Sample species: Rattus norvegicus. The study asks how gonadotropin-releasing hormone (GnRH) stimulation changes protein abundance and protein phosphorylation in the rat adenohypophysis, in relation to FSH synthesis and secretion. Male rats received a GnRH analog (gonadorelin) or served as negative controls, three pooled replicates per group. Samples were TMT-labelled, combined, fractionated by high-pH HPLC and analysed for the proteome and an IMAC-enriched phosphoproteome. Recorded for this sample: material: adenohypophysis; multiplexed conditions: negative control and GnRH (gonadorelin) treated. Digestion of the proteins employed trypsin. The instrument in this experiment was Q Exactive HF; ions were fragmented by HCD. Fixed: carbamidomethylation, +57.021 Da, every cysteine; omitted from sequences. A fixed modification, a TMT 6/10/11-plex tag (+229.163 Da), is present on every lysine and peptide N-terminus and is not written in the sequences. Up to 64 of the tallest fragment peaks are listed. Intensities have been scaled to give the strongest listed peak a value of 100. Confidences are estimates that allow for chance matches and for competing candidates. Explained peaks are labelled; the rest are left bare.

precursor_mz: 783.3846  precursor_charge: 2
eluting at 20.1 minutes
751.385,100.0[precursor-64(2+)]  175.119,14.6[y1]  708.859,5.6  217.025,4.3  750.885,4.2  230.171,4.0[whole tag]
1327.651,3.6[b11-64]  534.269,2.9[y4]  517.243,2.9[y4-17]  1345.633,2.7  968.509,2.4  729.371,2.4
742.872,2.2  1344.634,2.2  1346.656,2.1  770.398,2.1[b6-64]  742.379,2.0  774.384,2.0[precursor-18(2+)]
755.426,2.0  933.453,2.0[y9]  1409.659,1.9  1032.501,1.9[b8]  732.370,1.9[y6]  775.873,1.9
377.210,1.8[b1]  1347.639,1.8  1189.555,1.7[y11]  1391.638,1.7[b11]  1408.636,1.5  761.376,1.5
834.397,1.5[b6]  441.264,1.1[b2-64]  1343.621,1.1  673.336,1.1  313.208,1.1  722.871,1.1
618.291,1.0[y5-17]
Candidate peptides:
* M(ox)QQGGSPTPFDR (confidence 80%)
* another sequence or form (confidence 20%)
Precursor neutral mass: 1564.755 Da